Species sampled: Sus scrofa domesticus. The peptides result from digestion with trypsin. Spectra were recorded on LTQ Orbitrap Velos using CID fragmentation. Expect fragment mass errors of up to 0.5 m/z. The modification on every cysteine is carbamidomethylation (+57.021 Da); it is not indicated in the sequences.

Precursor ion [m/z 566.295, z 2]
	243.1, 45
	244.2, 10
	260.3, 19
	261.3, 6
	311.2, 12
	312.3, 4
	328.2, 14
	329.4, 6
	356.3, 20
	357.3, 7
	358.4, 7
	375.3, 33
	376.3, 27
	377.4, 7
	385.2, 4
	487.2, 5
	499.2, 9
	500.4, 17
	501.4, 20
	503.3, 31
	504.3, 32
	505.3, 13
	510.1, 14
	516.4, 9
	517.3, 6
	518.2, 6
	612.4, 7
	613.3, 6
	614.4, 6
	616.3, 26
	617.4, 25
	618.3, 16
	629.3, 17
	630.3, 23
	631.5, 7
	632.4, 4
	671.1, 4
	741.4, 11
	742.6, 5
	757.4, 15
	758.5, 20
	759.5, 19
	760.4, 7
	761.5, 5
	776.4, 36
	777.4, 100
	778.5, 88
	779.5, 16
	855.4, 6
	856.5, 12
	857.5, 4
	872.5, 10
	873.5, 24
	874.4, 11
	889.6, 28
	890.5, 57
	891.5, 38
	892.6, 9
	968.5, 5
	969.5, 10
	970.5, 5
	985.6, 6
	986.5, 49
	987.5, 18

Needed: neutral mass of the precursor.
First m/z − 1.00728, then × 2: 1130.575 Da.

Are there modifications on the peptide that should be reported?
Nope.

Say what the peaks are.
243.1 → b3
260.3 → y2
328.2 → a4
356.3 → b4
375.3 → y3
499.2 → b5-NH3
503.3 → y4
516.4 → b5
612.4 → b6-NH3
616.3 → y5
629.3 → b6
757.4 → b7
776.4 → y6
855.4 → b8-NH3
872.5 → b8 or y7-NH3
889.6 → y7
968.5 → b9-NH3
985.6 → b9

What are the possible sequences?
GGQICLQDIK
Conf.: 0.99
Not ruled out: none in contention

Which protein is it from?
Ferritin (FTMT, A0A8D1NHQ0), residues 137 to 146 (other genes whose proteins hold it: 1).